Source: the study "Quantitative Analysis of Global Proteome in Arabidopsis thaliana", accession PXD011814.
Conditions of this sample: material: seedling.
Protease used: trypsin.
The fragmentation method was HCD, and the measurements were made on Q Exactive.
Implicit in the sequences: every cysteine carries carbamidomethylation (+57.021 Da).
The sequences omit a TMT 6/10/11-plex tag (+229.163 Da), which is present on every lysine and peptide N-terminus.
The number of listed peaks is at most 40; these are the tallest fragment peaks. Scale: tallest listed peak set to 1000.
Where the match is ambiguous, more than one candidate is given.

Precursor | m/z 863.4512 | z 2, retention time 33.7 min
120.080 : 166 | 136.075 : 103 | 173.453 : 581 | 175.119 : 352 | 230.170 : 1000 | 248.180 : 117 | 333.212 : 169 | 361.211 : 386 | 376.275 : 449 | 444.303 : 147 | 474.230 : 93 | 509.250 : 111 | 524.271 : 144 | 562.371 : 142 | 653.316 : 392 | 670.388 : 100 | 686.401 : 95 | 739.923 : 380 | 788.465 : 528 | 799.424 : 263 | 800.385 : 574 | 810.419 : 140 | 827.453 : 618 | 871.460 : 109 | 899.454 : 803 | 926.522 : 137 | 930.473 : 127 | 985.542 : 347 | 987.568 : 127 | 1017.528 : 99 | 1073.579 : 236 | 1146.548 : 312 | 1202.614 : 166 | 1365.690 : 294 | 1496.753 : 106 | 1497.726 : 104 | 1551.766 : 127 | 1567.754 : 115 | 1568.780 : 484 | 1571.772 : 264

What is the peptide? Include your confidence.
MYEFVPWNGVVR
Confidence: 99%

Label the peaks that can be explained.
120.08 is F immonium, 136.08 is Y immonium, 175.12 is y1, 230.17 is intact tag, 333.21 is a1, 361.21 is b1, 524.27 is b2, 653.32 is b3, 800.39 is b4, 810.42 is y7-NH3, 827.45 is y7, 871.46 is a5, 899.45 is b5, 926.52 is y8, 1073.58 is y9, 1202.61 is y10, 1365.69 is y11, 1551.77 is b11

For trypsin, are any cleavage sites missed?
Missed cleavages: none.